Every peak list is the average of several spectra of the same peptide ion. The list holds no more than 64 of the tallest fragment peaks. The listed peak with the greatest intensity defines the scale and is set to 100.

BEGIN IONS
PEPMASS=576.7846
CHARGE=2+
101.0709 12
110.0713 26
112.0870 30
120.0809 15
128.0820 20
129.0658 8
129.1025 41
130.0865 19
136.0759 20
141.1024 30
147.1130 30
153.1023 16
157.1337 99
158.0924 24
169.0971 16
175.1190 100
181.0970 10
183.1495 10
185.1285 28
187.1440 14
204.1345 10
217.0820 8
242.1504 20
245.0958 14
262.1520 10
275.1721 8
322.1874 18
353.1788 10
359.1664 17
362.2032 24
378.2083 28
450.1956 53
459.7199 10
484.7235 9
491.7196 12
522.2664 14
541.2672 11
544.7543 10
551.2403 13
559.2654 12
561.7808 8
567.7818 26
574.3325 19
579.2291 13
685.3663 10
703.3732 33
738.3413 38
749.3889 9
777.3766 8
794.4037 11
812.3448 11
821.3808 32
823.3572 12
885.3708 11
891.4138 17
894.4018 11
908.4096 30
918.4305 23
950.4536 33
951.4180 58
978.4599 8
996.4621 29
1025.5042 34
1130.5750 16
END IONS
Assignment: ALGADEVVNSR + a sodium ion in place of a proton (+21.982 Da) (site open)
P(correct): 0.99
Source protein: Aldehyde reductase YahK (yahK, P75691); Organism: Escherichia coli
Identified fragments: y1 (175.1190), a2 (157.1337), y9-NH3 (951.4180), b5 (450.1956), a10 (950.4536), y6 (703.3732), imm(R-NH3) (112.0870), b2 (185.1285), p-H2O^2 (567.7818), y1-NH3 (158.0924), b3 (242.1504), y5 (574.3325), b9 (891.4138), y3-NH3 (359.1664), int GA-CO (101.0709), y7-NH3 (823.3572), y8-NH3 (894.4018), y10^2 (541.2672), y2 (262.1520), y6-H2O (685.3663), y9^2 (484.7235), a8 (749.3889), int GA (129.0658), b8 (777.3766), b10 (978.4599)

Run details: The origin of the sample is Escherichia coli. Fragmentation used: HCD.